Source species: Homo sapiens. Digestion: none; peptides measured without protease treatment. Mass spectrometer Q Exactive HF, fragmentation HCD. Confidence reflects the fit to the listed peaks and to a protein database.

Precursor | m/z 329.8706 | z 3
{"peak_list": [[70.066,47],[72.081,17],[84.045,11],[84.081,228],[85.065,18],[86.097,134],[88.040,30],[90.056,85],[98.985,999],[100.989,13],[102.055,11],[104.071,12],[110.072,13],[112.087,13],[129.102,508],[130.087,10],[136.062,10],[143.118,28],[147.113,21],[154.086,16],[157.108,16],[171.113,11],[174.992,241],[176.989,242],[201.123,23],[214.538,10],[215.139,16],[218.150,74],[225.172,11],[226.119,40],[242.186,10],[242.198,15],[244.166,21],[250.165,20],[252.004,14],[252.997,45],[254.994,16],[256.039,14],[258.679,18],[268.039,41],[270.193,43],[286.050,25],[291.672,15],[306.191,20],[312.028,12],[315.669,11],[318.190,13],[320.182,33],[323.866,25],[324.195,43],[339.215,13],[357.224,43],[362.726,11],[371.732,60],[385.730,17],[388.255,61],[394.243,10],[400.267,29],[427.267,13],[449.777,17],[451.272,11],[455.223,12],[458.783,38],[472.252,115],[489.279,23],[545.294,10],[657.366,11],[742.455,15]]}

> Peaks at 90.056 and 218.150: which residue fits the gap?
The gap is 128.094, which matches lysine (K), residue mass 128.095.

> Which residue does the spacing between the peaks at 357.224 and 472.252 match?
The peaks are 115.028 apart, matching aspartate (D) with residue mass 115.027.

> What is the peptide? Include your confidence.
1. RLSDKGLKA	0.99

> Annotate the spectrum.
- Imm-K-17, 84.081
- Imm-L/I, 86.097
- Imm-D, 88.040
- y1, 90.056
- Imm-R-17, 112.087
- y2-17, 201.123
- y2, 218.150
- a2, 242.198
- y5-17^2+, 250.165
- y5^2+, 258.679
- b2, 270.193
- b5-18^2+, 291.672
- b6-18^2+, 320.182
- precursor-18^3+, 323.866
- precursor-17^3+, 324.195
- b3-18, 339.215
- b3, 357.224
- b7^2+, 385.730
- y4, 388.255
- b8^2+, 449.777
- b4-17, 455.223
- b4, 472.252
- b6, 657.366

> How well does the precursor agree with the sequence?
The error is +2.7 ppm, given a calculated m/z of 329.8697.

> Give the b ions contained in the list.
b2, b3, b4, b6, b7 and b8.

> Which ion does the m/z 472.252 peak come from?
The ion observed at m/z 472.252 is b4. It represents the first 4 residues (RLSD), charge 1+.

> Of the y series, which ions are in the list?
y1, y2, y4 and y5.